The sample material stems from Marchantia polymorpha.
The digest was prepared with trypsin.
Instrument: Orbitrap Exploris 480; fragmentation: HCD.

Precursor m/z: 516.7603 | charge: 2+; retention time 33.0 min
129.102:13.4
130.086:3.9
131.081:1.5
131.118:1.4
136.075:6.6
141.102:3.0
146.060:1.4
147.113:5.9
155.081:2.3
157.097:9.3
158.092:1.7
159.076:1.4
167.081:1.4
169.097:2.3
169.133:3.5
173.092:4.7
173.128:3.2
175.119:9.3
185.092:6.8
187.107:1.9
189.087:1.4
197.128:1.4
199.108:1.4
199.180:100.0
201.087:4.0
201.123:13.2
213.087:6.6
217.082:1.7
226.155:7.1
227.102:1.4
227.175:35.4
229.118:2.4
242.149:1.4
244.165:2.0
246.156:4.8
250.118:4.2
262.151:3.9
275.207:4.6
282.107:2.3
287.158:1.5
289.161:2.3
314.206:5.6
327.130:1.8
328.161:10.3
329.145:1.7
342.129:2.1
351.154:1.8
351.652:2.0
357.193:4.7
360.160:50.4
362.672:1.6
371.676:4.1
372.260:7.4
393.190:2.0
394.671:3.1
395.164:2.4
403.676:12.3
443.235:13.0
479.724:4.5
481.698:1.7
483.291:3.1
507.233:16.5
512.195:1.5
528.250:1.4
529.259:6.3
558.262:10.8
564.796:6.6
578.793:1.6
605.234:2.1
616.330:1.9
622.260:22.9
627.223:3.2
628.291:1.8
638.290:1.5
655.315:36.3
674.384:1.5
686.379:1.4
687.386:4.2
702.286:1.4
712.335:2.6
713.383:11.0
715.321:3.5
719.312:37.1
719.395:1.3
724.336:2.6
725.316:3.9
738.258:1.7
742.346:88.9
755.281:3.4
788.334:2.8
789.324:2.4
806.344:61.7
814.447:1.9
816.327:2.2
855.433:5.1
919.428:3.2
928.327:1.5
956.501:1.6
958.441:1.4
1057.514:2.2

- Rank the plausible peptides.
  LISPDNM[Oxidation]AR
Probability: 0.99
Alternatives: nothing close

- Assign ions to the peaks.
  m/z 157.10: int(SP-CO)
m/z 158.09: y1-NH3
m/z 167.08: int(SP-H2O)
m/z 173.13: int(IS-CO)
m/z 175.12: y1
m/z 185.09: int(SP)
m/z 199.18: a2
m/z 201.12: int(IS)
m/z 213.09: int(PD)
m/z 227.18: b2
m/z 246.16: y2
m/z 314.21: b3
m/z 327.13: int(PDN)
m/z 328.16: y6-CH4SO²⁺
m/z 351.15: y6-H2O²⁺
m/z 360.16: y6²⁺
m/z 371.68: y7-CH4SO²⁺
m/z 393.19: y3
m/z 394.67: y7-H2O²⁺
m/z 395.16: y7-NH3²⁺
m/z 403.68: y7²⁺
m/z 443.24: y4-CH4SO
m/z 507.23: y4
m/z 558.26: y5-CH4SO
m/z 605.23: y5-NH3
m/z 622.26: y5
m/z 655.32: y6-CH4SO
m/z 702.29: y6-NH3
m/z 719.31: y6
m/z 742.35: y7-CH4SO
m/z 788.33: y7-H2O
m/z 789.32: y7-NH3
m/z 806.34: y7
m/z 855.43: y8-CH4SO
m/z 919.43: y8

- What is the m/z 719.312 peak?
  The peak at m/z 719.312 comes from y6, that is, the last 6 residues (PDNMAR), charge 1+.

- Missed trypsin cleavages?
  The peptide contains none.

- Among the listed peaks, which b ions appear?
  b2 and b3.

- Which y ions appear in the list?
  y1, y2, y3, y4, y5, y6, y7 and y8.